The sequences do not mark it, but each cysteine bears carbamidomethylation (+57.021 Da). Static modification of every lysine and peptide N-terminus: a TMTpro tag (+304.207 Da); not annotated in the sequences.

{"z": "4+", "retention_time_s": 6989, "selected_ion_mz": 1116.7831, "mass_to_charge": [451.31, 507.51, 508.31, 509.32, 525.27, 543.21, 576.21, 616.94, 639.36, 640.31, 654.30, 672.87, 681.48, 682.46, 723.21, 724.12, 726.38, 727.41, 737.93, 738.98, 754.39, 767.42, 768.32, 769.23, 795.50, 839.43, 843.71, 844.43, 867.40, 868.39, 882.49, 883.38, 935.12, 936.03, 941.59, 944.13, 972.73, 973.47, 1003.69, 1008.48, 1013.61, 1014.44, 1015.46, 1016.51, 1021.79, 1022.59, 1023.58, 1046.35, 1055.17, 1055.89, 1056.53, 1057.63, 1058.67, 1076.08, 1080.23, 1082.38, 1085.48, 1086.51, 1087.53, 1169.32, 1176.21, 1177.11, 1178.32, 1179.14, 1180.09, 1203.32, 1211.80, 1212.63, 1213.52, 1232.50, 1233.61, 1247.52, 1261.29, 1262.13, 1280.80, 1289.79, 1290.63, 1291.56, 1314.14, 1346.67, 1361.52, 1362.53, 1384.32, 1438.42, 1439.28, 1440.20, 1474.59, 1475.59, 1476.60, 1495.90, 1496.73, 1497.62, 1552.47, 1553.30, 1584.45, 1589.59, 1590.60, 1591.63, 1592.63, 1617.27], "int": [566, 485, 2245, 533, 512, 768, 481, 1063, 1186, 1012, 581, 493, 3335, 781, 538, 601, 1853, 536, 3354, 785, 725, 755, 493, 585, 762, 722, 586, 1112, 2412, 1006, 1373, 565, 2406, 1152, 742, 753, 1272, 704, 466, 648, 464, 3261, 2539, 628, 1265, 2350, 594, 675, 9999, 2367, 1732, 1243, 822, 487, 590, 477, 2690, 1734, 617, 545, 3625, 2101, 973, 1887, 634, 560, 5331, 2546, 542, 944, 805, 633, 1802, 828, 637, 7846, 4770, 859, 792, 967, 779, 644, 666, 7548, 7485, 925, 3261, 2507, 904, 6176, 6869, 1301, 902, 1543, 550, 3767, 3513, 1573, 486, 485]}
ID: GYDNLFAM[Oxidation]EIDPSLGVAELPDEFFEEDNM[Oxidation]LSMGK
Confidence: almost certain
Theoretical neutral mass: 4463.1032 Da
Precursor mass error: +0.0 ppm
Share of listed intensity explained: 52%
Species: Homo sapiens
Observed mass: 4463.103 Da
Assigned peaks:
y1	451.31
y2	508.31
y2 iso1	509.32
b2	525.27
b8 2+	616.94
y3	639.36
y9 2+	672.87
b9 2+	681.48
y4	726.38
y4 iso1	727.41
b4	754.39
y5	839.43
b5	867.40
b5 iso1	868.39
b6	1014.44
b6 iso1	1015.46
y15 2+	1055.17
b7	1085.48
b7 iso1	1086.51
y17 2+	1176.21
y18 2+	1211.80
b8	1232.50
b8 iso1	1233.61
y19 2+	1261.29
y20 2+	1289.79
b9	1361.52
b9 iso1	1362.53
y23 2+	1438.42
b10	1474.59
b10 iso1	1475.59
y24 2+	1495.90
y25 2+	1552.47
b11	1589.59
b11 iso1	1590.60

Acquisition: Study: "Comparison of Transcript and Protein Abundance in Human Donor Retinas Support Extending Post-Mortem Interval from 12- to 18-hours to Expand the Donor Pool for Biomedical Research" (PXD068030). The origin of the sample is Homo sapiens. For digestion, trypsin was used. The fragmentation method was CID, and the measurements were made on Orbitrap Eclipse. MS2 resolution: low (0.5 m/z tolerance).